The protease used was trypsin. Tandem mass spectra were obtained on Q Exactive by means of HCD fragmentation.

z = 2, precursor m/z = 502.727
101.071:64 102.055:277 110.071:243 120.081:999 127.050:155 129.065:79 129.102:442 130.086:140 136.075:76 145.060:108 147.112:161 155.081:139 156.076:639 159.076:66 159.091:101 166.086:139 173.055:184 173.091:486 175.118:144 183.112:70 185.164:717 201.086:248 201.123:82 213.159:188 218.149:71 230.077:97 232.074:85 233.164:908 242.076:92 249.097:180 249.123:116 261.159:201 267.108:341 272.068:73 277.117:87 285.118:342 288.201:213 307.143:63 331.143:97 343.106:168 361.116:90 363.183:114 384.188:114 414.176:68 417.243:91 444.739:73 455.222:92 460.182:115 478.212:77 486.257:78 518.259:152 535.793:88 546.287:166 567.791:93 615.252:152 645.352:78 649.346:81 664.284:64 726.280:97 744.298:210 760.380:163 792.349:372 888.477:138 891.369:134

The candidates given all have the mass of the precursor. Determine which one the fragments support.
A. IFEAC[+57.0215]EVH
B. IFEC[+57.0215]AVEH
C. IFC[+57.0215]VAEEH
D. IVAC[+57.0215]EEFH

B = IFEC[+57.0215]AVEH.

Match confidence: 0.99
Ion assignments: 102.06 (imm E), 110.07 (imm H), 120.08 (imm F), 156.08 (y1+), 233.16 (a2+), 261.16 (b2+), 267.11 (y2-H2O+), 285.12 (y2+), 331.14 (internal C[+57.0215]AV), 343.11 (internal EC[+57.0215]A-H2O), 361.12 (internal EC[+57.0215]A), 384.19 (y3+), 455.22 (y4+), 460.18 (internal EC[+57.0215]AV), 615.25 (y5+), 726.28 (y6-H2O+), 744.30 (y6+), 891.37 (y7+)